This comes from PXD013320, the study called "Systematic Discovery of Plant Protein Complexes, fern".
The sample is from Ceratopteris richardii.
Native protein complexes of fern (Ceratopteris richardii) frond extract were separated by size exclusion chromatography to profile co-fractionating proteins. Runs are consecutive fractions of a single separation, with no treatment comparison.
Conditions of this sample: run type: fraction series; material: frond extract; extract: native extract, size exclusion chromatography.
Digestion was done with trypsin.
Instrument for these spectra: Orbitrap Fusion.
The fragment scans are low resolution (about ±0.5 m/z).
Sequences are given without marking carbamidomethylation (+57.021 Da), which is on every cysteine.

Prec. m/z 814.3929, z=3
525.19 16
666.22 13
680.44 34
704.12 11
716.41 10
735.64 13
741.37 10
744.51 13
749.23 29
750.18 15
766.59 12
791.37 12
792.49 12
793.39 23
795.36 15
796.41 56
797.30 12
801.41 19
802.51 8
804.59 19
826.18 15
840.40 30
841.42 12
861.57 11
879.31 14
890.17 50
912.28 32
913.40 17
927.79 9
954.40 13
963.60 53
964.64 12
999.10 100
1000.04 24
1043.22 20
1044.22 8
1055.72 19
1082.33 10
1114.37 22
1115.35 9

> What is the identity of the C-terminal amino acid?
Lysine (K).

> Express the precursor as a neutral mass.
By the relation M = (m/z − 1.00728) × 3, M is 2440.157 Da.

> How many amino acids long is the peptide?
Peptide length = 23 residues.

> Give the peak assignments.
[(999.10, "y19^2+"), (963.60, "y18^2+"), (890.17, "y17^2+"), (680.44, "y13^2+"), (840.40, "y8"), (1055.72, "y20^2+"), (801.41, "b15^2+"), (525.19, "y5"), (826.18, "y15^2+"), (954.40, "b9"), (744.51, "y14^2+"), (841.42, "y8 iso1"), (792.49, "b15-18^2+"), (791.37, "b8"), (861.57, "y16^2+"), (741.37, "y7"), (1082.33, "b10")]

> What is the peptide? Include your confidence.
DSEIAM(+15.99)GAYQPAHTIVSEPPSPK [0.99]

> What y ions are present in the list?
y5, y7, y8, y13, y14, y15, y16, y17, y18, y19 and y20.

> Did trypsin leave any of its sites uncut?
None were missed.